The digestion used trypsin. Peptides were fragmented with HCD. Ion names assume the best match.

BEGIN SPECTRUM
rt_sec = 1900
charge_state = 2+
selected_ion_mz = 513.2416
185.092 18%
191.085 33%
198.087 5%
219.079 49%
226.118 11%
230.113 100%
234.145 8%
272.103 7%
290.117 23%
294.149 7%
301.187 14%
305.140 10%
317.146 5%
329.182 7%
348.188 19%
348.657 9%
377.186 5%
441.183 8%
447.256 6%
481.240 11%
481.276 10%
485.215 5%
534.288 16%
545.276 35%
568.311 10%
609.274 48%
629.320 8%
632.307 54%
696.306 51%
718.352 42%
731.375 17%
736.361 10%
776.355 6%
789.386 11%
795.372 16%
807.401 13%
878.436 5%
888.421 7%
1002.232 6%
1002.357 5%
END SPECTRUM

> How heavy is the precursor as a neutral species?
1024.469 Da, found by subtracting 1.00728 from the m/z and multiplying the difference by 2.

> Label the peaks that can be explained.
234.145 (y2), 348.188 (y3), 447.256 (y4), 534.288 (y5), 736.361 (y6), 807.401 (y7), 878.436 (y8), 219.079 (b2), 290.117 (b3), 718.352 (y6-H2O), 789.386 (y7-H2O), 226.118 (b3-CH4SO), 272.103 (b3-H2O), 191.085 (a2), 481.240 (prec-CH4SO++)

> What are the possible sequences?
M[Oxidation]AAW[Oxidation]SVNSK - 0.90

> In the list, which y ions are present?
y2, y3, y4, y5, y6, y7 and y8.

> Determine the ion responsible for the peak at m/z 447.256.
The peak at m/z 447.256 belongs to y4, i.e. the last 4 residues (VNSK), charge 1+.